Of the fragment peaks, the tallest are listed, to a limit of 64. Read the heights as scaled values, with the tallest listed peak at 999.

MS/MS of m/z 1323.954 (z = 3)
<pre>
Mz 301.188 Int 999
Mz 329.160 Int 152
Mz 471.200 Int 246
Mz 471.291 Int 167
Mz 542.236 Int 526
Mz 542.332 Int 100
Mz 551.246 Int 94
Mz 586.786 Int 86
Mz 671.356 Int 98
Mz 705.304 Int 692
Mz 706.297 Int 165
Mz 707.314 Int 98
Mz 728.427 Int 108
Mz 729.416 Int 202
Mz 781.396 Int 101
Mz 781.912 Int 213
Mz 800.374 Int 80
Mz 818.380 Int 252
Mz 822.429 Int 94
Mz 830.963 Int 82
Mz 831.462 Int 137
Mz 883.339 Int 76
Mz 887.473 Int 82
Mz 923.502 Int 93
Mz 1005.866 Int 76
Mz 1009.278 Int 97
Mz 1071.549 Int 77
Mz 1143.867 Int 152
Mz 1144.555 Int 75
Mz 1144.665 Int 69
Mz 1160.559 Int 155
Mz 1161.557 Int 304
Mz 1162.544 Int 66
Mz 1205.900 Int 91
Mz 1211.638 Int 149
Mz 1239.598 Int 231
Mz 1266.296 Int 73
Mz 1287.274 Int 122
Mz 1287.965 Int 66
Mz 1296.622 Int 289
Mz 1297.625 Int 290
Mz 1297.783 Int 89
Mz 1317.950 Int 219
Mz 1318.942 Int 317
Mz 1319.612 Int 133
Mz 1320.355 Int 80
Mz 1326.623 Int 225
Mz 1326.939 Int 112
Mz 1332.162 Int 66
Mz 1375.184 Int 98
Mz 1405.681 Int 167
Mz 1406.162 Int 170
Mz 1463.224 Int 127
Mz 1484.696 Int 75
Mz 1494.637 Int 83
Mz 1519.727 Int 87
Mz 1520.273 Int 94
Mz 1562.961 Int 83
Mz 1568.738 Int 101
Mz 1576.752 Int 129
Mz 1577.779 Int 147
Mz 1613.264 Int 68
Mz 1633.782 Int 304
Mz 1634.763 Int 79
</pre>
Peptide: [Acetyl]-AGWNAYIDNLM[Oxidation]ADGTC[Carbamidomethyl]QDAAIVGYKDSPSVWAAVPGK
Estimated confidence: good, 90%
Modifications: acetylation on the N-terminus, oxidation on M11 and carbamidomethylation on C16; Elemental formula: C175H261N45O57S2; Calculated monoisotopic mass: 3968.8349 Da; Bonds covered: 13 of 36
Ions assigned:
<pre>
Mz 301.188 Int 999 y3+
Mz 329.160 Int 152 a3+
Mz 471.200 Int 246 b4+
Mz 471.291 Int 167 y5+
Mz 542.236 Int 526 b5+
Mz 542.332 Int 100 y6+
Mz 551.246 Int 94 unassigned
Mz 586.786 Int 86 unassigned
Mz 671.356 Int 98 y13++
Mz 705.304 Int 692 b6+
Mz 706.297 Int 165 unassigned
Mz 707.314 Int 98 unassigned
Mz 728.427 Int 108 unassigned
Mz 729.416 Int 202 unassigned
Mz 781.396 Int 101 y15++
Mz 781.912 Int 213 unassigned
Mz 800.374 Int 80 b7-H2O+
Mz 818.380 Int 252 b7+
Mz 822.429 Int 94 y16-NH3++
Mz 830.963 Int 82 unassigned
Mz 831.462 Int 137 unassigned
Mz 883.339 Int 76 unassigned
Mz 887.473 Int 82 y17++
Mz 923.502 Int 93 unassigned
Mz 1005.866 Int 76 unassigned
Mz 1009.278 Int 97 unassigned
Mz 1071.549 Int 77 y21-NH3++
Mz 1143.867 Int 152 unassigned
Mz 1144.555 Int 75 unassigned
Mz 1144.665 Int 69 unassigned
Mz 1160.559 Int 155 b10+
Mz 1161.557 Int 304 unassigned
Mz 1162.544 Int 66 unassigned
Mz 1205.900 Int 91 unassigned
Mz 1211.638 Int 149 unassigned
Mz 1239.598 Int 231 unassigned
Mz 1266.296 Int 73 unassigned
Mz 1287.274 Int 122 unassigned
Mz 1287.965 Int 66 unassigned
Mz 1296.622 Int 289 y25++
Mz 1297.625 Int 290 unassigned
Mz 1297.783 Int 89 unassigned
Mz 1317.950 Int 219 p-H2O+++
Mz 1318.942 Int 317 unassigned
Mz 1319.612 Int 133 unassigned
Mz 1320.355 Int 80 unassigned
Mz 1326.623 Int 225 unassigned
Mz 1326.939 Int 112 unassigned
Mz 1332.162 Int 66 y26++
Mz 1375.184 Int 98 unassigned
Mz 1405.681 Int 167 y27++
Mz 1406.162 Int 170 unassigned
Mz 1463.224 Int 127 unassigned
Mz 1484.696 Int 75 unassigned
Mz 1494.637 Int 83 unassigned
Mz 1519.727 Int 87 unassigned
Mz 1520.273 Int 94 unassigned
Mz 1562.961 Int 83 unassigned
Mz 1568.738 Int 101 unassigned
Mz 1576.752 Int 129 y30++
Mz 1577.779 Int 147 unassigned
Mz 1613.264 Int 68 unassigned
Mz 1633.782 Int 304 unassigned
Mz 1634.763 Int 79 unassigned
</pre>

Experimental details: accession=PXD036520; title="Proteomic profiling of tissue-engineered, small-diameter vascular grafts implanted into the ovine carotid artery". The sample under study is from Ovis aries. Proteins were cut into peptides with trypsin. Measured on timsTOF Pro.